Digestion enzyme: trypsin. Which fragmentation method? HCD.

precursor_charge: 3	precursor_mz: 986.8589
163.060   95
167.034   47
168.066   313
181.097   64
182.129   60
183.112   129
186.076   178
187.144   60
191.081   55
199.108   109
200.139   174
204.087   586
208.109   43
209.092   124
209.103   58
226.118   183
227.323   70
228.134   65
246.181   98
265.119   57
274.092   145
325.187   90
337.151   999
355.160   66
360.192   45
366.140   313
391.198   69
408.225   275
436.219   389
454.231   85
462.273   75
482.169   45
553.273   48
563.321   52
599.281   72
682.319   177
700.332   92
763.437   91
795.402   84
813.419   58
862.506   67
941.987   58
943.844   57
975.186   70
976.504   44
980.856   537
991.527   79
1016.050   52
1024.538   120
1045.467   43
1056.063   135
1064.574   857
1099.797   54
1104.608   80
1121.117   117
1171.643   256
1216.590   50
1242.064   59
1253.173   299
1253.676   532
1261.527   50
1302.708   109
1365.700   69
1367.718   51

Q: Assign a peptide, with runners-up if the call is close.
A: EPQVYTLPPSRDELTKNQVSLTCLVK
Match probability: 99%
Other candidates: n/a

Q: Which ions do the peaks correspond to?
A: 199.108 -> a2+, 200.139 -> int. QV-CO, 209.092 -> b2-H2O+, 226.118 -> int. PQ, 228.134 -> int. QV, 246.181 -> y2+, 265.119 -> int. YT, 325.187 -> int. PQV, 337.151 -> b3-H2O+, 355.160 -> b3+, 391.198 -> int. QVY, 436.219 -> b4-H2O+, 454.231 -> b4+, 462.273 -> y4+, 553.273 -> int. PPSRD, 563.321 -> y5+, 599.281 -> b5-H2O+, 682.319 -> int. PPSRDE, 700.332 -> b6-H2O+, 763.437 -> y7+, 813.419 -> b14++, 862.506 -> y8+, 943.844 -> y25+++, 980.856 -> precursor-H2O+++, 1016.050 -> y18++, 1056.063 -> y19-NH3++, 1064.574 -> y19++, 1104.608 -> y10+, 1121.117 -> y20++, 1171.643 -> y21++, 1253.173 -> y22++, 1253.676 -> y22++ isotope, 1302.708 -> y23++